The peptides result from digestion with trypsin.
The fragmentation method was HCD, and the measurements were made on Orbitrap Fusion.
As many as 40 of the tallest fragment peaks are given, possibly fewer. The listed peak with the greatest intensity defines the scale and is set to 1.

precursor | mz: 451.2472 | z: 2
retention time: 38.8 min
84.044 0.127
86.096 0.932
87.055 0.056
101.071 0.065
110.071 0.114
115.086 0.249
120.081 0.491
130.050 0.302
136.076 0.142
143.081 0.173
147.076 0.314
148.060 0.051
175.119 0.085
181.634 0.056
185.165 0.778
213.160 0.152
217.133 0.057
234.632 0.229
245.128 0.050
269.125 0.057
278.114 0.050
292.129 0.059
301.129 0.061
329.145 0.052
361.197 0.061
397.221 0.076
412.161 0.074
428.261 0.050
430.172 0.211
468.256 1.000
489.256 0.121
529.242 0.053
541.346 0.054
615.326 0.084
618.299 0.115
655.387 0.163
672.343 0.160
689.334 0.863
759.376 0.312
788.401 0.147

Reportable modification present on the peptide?
No, nothing to report.

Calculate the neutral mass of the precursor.
From (m/z − 1.00728) × 2 we get 900.480 Da.

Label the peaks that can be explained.
y1 +R 175.12, y2 +W 361.20, y3 +Q 489.26, y4 +E 618.30, y5 +A 689.33, y6 +V 788.40, b2 +LV 213.16, a2 185.17, AEQ internal 329.15, E-18 immonium 84.04, L/I immonium 86.10, Q immonium 101.07

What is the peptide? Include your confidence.
LVAEQWR, almost certain, 99%

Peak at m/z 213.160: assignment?
That peak, m/z 213.160, is b2: the first 2 residues (LV), charge 1+.